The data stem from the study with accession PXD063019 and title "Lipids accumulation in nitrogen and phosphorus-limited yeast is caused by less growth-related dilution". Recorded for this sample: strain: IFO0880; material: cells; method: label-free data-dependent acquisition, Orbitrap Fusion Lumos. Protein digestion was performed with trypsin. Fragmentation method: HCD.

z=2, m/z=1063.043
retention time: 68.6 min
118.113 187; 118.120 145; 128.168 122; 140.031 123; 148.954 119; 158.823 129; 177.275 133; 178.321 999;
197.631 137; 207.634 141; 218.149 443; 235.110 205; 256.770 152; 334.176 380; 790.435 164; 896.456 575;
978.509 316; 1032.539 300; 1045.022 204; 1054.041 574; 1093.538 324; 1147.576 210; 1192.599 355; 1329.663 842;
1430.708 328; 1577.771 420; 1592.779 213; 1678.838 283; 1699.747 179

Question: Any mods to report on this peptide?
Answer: The answer is no.

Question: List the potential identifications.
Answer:
  YAVLTFTHVDTSTGVLSDAK, 99%

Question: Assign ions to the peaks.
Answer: y13 1329.663; y17++ 896.456; parent-H2O++ 1054.041; y2 218.149; y15 1577.771; b3 334.176; y12 1192.599; y14 1430.708; y11 1093.538; y10 978.509; b9 1032.539; y16 1678.838; b15 1592.779; b10 1147.576; b2 235.110; y8 790.435

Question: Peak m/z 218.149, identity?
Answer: For m/z 218.149, the assignment is y2: the last 2 residues (AK), charge 1+.

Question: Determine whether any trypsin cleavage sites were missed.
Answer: None were missed.